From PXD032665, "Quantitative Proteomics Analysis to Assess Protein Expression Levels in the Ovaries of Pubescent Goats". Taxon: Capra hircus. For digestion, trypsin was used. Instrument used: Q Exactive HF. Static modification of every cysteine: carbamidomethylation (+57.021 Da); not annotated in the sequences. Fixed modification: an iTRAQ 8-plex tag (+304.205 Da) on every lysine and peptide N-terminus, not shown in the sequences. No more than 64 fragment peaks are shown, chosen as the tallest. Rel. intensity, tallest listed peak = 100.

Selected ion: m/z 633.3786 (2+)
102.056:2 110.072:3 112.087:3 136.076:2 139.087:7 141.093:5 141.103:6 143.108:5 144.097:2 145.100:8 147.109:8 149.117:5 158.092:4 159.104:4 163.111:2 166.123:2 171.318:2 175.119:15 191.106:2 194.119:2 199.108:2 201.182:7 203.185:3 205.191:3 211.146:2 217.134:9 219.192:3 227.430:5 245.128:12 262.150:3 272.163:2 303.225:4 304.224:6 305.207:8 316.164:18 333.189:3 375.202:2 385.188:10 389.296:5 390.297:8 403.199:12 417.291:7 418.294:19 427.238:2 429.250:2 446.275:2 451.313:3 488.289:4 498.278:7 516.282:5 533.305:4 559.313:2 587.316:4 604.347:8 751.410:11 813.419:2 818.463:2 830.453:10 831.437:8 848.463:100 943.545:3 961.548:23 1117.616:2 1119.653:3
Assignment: IPFASIASR, probability 0.99
PTMs: only the fixed ones
Molecular formula: C51[13C]7H96N15[15N]O15
Precursor error: -1.6 ppm
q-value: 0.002
Species: Capra hircus
Order not shown by the fragments: none
Peak annotations: 112.087 imm. R-NH3, 158.092 y1-NH3+, 175.119 y1+, 245.128 y2-NH3+, 262.150 y2+, 316.164 y3-NH3+, 333.189 y3+, 403.199 internal-PFAS, 418.294 b1+, 429.250 y4-NH3+, 446.275 y4+, 516.282 y5-NH3+, 533.305 y5+, 587.316 y6-NH3+, 604.347 y6+, 751.410 y7+, 830.453 y8-H2O+, 831.437 y8-NH3+, 848.463 y8+